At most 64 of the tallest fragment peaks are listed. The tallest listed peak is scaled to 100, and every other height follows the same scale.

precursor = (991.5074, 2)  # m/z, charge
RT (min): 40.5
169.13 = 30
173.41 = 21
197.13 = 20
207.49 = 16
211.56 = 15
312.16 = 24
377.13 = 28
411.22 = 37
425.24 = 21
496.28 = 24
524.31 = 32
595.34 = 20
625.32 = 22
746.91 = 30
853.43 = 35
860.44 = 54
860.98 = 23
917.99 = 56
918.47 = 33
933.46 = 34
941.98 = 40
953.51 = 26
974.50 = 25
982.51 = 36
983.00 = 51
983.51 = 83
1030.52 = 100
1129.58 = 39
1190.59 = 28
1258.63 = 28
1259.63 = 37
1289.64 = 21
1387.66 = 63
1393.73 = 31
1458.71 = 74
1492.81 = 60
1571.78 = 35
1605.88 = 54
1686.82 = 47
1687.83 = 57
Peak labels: y3 +NDE = 377.13; y9 = 1030.52; y10 +V = 1129.58; y11 +E = 1258.63; y12 +E = 1387.66; y13 +A = 1458.71; y14 +L = 1571.78; y15 +D = 1686.82; y17++ +PV = 941.98; b2 +VP = 197.13; b4 +VD = 411.22; b5 +L = 524.31; b6 +A = 595.34; b8 +EE = 853.43; b13 = 1393.73; b14 +V = 1492.81; b14++ = 746.91; b15 +I = 1605.88; b17++ +ND = 917.99; y17-NH3++ = 933.46; a2 = 169.13; p-H2O++ = 982.51; p-NH3++ = 983.00; int. PVD = 312.16; int. PVDLA = 496.28; int. PVDLAE = 625.32; p-NH3++ isotope = 983.51; y11 isotope = 1259.63; y15 isotope = 1687.83
Shortlist:
#1 VPVDLAEEVGLRDVINDE | 99%
PTMs: none
Chemical formula: C85H140N22O32
Error: -0.1 ppm
Intensity explained: 81%
Bonds covered: 13 of 17
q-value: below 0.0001
Organism: Ferrimicrobium acidiphilum
Observed mass: 1981.000 Da
Cleavage: one end was not made by the enzyme
Residues the ladder does not order: G10-D13, N16-D17

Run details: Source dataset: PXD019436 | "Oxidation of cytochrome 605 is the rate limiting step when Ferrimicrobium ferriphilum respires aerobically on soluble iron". The sample under study is from Ferrimicrobium acidiphilum DSM 19497. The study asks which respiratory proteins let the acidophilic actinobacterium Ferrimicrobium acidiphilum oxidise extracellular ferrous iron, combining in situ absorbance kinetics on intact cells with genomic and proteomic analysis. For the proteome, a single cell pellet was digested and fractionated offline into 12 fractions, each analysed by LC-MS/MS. Sample conditions: strain: DSM 19497; material: cells. Proteins were cut into peptides with trypsin. Data were collected with HCD fragmentation on Orbitrap Fusion.